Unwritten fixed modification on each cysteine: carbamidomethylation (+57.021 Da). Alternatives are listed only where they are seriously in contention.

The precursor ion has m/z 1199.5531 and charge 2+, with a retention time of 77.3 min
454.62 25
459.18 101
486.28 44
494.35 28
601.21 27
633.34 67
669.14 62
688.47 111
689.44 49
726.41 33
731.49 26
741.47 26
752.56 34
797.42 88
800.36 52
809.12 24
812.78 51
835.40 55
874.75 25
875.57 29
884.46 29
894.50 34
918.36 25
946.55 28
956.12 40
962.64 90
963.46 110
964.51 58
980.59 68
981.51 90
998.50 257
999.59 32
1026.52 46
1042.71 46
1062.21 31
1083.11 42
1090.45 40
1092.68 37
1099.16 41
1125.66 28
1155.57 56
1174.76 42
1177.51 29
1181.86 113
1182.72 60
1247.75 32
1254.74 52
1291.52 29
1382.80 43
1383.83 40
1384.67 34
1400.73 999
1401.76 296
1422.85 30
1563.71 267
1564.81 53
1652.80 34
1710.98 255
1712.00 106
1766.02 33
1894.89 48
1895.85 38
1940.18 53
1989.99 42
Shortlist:
1) SNKENDFYPVNQSEIEEVEK (confidence 99%)
Mods: none
Molecular formula: C103H156N26O40
Monoisotopic mass: 2397.0972 Da
Precursor error: -2.3 ppm
From protein: Immunity protein YxxD (yxxD, P40737)
Position in protein: 8-27
Protein's organism: Bacillus subtilis
Stretches of unproven order: S1-N2, K3-E4, N5-D6, P9-N11, E17-K20
Assigned peaks:
1400.73 → y12
1401.76 → y12 isotope
1563.71 → y13
998.50 → b8
1710.98 → y14
688.47 → b6
1712.00 → y14 isotope
459.18 → b4
981.51 → b8-NH3
962.64 → y8
980.59 → b8-H2O
633.34 → y5
835.40 → b7
1564.81 → y13 isotope
689.44 → b6 isotope
1894.89 → b16
486.28 → y4-H2O
1382.80 → y12-H2O
1099.16 → y18++
1090.45 → y9
1895.85 → b16 isotope
1652.80 → b14
1766.02 → b15
999.59 → b8 isotope
1291.52 → b11-NH3
875.57 → y7
1177.51 → b10-NH3

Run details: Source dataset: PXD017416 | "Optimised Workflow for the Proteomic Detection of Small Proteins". Source organism: Bacillus subtilis subsp. subtilis str. 168. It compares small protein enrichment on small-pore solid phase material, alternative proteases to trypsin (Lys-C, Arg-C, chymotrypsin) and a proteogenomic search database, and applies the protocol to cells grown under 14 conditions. Conditions of this sample: strain: 168 trp+; material: cells; extract: trypsin digest; method: LTQ Orbitrap Elite, CID. Protein cleavage by trypsin. The experiment used CID for fragmentation. Fragment tolerance: 0.5 m/z.